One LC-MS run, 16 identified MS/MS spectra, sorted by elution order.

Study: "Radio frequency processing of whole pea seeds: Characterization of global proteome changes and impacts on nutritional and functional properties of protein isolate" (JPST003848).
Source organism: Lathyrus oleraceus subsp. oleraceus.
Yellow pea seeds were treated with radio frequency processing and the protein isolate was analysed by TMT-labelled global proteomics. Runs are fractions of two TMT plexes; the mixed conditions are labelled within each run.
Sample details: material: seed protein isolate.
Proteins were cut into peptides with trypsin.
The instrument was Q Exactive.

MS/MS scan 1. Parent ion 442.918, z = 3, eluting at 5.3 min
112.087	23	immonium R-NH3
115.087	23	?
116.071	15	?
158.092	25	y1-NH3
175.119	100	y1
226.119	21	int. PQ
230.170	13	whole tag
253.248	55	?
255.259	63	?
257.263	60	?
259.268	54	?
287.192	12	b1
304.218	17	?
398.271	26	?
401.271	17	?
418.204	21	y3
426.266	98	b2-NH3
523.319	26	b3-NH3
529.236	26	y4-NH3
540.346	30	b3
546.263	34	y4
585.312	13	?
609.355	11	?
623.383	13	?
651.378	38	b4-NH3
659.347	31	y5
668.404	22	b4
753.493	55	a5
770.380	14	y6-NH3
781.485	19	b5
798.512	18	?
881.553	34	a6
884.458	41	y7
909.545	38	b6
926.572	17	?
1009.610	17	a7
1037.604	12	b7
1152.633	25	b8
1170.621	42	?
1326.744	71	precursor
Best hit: [TMT6plex]-GRPQLQQDR - very high
Bond coverage: 8 of 8
Taxon: Pisum sativum

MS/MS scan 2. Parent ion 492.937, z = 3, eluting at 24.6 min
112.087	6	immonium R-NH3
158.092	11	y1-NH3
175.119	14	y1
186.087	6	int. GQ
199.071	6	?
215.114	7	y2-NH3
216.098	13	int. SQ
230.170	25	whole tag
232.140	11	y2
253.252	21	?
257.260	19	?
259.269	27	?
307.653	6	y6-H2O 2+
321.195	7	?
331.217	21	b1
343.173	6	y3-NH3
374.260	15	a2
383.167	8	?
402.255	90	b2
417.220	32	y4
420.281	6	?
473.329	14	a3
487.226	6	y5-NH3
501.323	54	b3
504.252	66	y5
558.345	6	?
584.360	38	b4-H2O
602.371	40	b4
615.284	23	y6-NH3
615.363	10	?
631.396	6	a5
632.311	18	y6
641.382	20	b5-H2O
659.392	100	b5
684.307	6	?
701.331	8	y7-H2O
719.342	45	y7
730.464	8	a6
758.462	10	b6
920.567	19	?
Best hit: [TMT6plex]-TAVTGVSQSGQGR - very high
Bond coverage: 11 of 12
Taxon: Pisum sativum

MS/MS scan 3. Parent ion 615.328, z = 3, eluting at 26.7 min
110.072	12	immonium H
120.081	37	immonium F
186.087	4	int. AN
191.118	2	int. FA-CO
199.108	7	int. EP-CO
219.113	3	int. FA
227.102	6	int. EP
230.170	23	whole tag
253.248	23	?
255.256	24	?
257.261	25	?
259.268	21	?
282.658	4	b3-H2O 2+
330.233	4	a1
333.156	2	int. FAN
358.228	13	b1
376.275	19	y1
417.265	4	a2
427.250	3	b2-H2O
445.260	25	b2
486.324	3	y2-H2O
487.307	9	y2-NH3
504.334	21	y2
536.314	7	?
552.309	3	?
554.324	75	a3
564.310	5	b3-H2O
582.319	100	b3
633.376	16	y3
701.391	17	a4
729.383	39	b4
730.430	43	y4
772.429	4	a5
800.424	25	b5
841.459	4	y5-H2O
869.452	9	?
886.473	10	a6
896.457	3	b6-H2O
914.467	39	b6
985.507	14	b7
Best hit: [TMT6plex]-QSHFANAEPEQK[TMT6plex] - very high
Bond coverage: 11 of 11
Taxon: Pisum sativum

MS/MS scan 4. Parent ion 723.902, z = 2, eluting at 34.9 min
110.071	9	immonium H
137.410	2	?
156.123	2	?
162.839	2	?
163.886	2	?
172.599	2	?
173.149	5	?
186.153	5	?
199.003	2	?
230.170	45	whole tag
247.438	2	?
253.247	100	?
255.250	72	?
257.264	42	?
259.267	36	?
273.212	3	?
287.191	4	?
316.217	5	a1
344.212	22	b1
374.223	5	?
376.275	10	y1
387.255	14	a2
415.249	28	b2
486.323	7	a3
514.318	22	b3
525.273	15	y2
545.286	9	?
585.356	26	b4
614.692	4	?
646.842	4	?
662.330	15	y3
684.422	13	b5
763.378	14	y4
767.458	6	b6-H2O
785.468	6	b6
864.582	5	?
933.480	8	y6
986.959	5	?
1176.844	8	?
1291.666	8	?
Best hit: [+229.1629]-NAVAVTHC[+45.9877]K[+229.1629] - high
Taxon: Pisum sativum

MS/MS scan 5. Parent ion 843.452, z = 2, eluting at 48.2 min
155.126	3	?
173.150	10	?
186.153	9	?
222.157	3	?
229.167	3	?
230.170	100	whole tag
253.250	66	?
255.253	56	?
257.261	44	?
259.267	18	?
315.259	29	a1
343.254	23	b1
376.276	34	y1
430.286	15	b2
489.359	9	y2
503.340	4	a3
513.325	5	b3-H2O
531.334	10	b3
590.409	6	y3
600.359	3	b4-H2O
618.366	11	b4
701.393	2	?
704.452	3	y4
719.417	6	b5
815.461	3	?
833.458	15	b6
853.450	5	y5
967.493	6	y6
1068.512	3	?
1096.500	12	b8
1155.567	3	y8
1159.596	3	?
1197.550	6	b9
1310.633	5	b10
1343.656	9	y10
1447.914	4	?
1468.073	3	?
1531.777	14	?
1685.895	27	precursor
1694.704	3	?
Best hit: [+229.1629]-ISTSTNC[+45.9877]NTIK[+229.1629] - high

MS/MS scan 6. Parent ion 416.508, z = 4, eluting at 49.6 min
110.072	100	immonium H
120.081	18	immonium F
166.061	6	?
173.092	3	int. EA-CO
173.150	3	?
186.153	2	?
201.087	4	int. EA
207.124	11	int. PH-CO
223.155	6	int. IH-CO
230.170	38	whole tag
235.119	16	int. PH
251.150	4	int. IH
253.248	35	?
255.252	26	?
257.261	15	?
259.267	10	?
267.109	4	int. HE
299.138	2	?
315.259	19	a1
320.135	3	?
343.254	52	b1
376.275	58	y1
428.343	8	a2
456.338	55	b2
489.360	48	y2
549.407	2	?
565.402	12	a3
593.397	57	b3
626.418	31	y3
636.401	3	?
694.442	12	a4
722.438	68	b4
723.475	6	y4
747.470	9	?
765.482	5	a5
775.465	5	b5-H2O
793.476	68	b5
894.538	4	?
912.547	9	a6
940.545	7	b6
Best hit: [TMT6plex]-LIHEAFPHIK[TMT6plex] - very high
Bond coverage: 9 of 9

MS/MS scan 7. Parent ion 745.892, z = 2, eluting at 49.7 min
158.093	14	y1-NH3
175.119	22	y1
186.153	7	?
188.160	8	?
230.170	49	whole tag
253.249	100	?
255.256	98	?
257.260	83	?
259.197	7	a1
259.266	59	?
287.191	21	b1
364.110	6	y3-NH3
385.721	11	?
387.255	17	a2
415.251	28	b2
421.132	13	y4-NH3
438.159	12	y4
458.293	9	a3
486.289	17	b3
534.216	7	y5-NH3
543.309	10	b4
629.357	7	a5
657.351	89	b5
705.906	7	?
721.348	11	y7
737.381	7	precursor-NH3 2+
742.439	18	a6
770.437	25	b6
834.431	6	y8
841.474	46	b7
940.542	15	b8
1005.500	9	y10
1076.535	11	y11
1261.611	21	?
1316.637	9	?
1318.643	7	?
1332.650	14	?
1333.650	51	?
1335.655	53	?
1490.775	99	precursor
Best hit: [+229.1629]-GQAGNIAVIGGC[+45.9877]R - high
Taxon: Pisum sativum

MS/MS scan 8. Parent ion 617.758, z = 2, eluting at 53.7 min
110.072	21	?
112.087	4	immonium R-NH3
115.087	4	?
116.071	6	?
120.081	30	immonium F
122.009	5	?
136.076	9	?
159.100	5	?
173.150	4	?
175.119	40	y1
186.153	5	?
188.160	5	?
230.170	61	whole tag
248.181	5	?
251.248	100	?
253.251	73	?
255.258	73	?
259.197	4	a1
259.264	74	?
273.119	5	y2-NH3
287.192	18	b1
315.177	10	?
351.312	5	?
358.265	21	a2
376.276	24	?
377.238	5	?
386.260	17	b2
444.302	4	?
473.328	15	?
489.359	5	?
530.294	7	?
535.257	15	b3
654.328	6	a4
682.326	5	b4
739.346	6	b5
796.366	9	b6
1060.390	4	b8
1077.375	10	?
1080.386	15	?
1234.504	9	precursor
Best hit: [+229.1629]-GVC[+45.9877]FGGC[+45.9877]DR - high

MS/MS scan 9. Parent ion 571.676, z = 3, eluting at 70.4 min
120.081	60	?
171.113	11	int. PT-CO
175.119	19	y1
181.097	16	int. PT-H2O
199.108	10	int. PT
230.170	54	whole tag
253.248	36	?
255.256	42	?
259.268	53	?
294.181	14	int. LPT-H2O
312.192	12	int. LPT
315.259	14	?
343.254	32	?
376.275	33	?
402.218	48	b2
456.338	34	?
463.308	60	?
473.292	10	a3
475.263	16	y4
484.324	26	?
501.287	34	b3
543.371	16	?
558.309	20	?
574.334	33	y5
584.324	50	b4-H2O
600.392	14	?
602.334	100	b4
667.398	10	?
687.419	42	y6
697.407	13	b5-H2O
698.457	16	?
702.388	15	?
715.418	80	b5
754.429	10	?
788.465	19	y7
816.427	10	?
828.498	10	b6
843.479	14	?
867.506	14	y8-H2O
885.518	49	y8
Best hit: [TMT6plex]-GDVTILPTLVVNSR - very high
Bond coverage: 10 of 13
Taxon: Pisum sativum

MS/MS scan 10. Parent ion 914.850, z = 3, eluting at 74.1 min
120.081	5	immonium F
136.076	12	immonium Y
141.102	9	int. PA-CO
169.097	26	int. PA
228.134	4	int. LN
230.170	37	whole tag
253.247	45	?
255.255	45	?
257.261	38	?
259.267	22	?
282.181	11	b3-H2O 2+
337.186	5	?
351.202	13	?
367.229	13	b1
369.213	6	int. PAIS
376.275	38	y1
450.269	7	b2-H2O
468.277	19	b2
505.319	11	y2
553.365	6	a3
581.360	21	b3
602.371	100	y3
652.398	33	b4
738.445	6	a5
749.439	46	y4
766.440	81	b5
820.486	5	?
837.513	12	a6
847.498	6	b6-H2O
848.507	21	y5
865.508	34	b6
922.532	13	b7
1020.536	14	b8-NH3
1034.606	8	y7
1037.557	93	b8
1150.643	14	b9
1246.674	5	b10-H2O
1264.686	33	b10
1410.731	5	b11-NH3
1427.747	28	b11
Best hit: [TMT6plex]-HTLANVGDLNYPAISVVFPEK[TMT6plex] - very high
Bond coverage: 17 of 20
Taxon: Pisum sativum

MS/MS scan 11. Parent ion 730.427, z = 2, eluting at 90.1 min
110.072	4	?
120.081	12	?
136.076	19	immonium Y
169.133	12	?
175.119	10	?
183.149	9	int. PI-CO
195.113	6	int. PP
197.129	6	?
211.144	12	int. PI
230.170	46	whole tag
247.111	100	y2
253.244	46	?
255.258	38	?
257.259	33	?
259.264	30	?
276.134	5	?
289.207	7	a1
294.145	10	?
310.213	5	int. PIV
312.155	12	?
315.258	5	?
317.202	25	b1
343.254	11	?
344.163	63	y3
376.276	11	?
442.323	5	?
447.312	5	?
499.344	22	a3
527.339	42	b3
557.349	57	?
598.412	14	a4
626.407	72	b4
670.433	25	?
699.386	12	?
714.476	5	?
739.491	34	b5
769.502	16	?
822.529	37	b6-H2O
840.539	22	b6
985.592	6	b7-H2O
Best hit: [TMT6plex]-SPIVITYLPPM - very high
Bond coverage: 7 of 10
Taxon: Pisum sativum

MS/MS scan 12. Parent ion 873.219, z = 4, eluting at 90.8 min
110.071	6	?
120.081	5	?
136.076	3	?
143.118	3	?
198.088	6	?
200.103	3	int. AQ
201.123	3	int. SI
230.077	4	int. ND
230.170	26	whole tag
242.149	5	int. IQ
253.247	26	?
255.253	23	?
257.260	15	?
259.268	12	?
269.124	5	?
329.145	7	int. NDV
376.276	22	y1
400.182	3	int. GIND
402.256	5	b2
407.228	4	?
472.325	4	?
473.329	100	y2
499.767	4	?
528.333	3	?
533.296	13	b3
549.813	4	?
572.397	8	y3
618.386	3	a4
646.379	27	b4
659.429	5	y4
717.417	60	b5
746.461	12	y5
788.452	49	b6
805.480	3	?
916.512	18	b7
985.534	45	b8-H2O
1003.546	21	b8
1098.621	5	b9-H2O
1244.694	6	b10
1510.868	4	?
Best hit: [TMT6plex]-ATMLAAQSIQLGINDVVVAGGMENMSSVPK[TMT6plex] - high
Bond coverage: 13 of 29
Taxon: Pisum sativum

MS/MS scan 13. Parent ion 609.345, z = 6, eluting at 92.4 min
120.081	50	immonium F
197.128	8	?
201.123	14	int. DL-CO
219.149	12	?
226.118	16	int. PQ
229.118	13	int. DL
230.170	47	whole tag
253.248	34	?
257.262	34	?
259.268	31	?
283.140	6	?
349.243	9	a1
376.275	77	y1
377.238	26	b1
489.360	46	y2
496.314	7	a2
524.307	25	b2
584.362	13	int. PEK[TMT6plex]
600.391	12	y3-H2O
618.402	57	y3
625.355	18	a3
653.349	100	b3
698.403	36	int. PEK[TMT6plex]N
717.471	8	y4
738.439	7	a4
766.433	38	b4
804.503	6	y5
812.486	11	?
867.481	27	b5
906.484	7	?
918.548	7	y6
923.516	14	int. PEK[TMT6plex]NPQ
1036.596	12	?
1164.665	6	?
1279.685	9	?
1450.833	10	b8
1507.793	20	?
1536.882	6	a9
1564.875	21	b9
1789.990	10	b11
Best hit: [TMT6plex]-FFEITPEK[TMT6plex]NPQLQDLDIFVNSVEIK[TMT6plex] - very high
Bond coverage: 14 of 24

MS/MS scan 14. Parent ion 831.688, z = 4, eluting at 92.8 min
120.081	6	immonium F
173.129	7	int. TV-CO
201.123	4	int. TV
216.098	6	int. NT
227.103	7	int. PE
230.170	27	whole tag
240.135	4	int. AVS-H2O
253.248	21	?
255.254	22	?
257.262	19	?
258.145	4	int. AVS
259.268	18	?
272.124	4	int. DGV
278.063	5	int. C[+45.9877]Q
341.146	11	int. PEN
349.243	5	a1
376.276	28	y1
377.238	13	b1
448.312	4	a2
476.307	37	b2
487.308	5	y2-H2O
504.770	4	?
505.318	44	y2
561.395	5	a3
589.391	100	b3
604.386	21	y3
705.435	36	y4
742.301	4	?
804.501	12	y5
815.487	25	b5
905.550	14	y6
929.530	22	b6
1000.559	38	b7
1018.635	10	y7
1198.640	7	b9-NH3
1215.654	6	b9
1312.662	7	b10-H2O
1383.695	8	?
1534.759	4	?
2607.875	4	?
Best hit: [+229.1629]-FVLPENANTDAVSAVC[+45.9877]QDGVLTVTVEK[+229.1629] - high
Taxon: Pisum sativum

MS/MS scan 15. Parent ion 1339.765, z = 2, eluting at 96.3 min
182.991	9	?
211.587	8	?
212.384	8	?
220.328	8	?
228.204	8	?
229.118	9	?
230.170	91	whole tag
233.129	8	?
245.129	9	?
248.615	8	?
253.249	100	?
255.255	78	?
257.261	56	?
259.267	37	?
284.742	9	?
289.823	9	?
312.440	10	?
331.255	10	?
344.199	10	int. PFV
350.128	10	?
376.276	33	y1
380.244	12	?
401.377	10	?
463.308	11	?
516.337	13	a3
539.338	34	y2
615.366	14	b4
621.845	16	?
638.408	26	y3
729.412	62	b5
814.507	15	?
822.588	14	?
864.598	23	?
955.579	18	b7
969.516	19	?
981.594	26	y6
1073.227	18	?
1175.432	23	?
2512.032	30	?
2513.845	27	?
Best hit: [TMT6plex]-VNTANIIGTLIDQDPFVVYK[TMT6plex] - high
Bond coverage: 7 of 19
Taxon: Pisum sativum

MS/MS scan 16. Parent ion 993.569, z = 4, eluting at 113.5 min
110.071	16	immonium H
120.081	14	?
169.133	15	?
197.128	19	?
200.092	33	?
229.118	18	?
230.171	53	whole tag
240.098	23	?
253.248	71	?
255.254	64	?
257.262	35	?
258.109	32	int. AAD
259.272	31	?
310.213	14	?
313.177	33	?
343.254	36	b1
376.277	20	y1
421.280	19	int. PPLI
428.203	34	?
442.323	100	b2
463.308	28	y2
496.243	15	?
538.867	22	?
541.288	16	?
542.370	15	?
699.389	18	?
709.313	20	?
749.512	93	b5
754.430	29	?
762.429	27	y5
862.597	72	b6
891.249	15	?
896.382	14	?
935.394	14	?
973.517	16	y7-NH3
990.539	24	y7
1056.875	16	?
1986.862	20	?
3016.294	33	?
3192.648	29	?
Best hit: [TMT6plex]-LVPPLIITEQEIEQAADILSQTLHVLDANNSK[TMT6plex] - high
Bond coverage: 8 of 31
Taxon: Pisum sativum